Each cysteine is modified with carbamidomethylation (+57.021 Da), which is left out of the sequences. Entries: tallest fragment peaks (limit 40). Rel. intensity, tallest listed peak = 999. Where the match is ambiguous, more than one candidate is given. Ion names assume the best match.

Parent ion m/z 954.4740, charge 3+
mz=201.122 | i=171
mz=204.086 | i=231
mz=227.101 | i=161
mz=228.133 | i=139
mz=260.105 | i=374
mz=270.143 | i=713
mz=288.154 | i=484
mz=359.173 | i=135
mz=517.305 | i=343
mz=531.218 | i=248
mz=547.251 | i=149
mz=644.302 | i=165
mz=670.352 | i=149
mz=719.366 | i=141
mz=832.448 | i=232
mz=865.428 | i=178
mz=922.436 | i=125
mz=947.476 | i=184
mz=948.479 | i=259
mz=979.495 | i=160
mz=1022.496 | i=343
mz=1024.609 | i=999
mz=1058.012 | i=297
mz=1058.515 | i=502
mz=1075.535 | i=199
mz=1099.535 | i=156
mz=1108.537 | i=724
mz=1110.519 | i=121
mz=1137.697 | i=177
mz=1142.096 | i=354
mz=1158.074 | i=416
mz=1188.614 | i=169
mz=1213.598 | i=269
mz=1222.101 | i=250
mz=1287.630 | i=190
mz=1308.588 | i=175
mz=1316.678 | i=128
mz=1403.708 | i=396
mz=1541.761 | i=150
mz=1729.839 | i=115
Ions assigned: 201.12 -> internal VT, 228.13 -> internal QV, 260.11 -> internal MQ, 270.14 -> b3-H2O, 288.15 -> b3, 359.17 -> internal VMQ, 517.31 -> y4, 547.25 -> b5, 719.37 -> y6, 832.45 -> y7, 922.44 -> y16++, 947.48 -> y8, 1022.50 -> y18++, 1058.01 -> y19++, 1058.52 -> y9-NH3, 1075.54 -> y9, 1099.54 -> y20-H2O++, 1108.54 -> y20++, 1158.07 -> y21++, 1188.61 -> y10, 1213.60 -> y22-NH3++, 1222.10 -> y22++, 1287.63 -> y23++, 1316.68 -> y11, 1403.71 -> y12
Candidates:
1. TSVMQVTASLDSTHSQLQDLSDQLTR - 99%
Mods: none; Monoisotopic mass: 2860.3873 Da; Matched intensity: 66%; Bonds covered: 15 of 25; Species: Sparus aurata; Precursor neutral mass: 2860.400 Da; Residues whose order the peaks leave open: T1-V3, S9-L10, D11-H14, S21-D22, Q23-R26

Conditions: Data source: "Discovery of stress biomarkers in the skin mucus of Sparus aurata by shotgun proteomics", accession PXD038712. The sample is from Sparus aurata. Protease used: trypsin. Instrument | Q Exactive.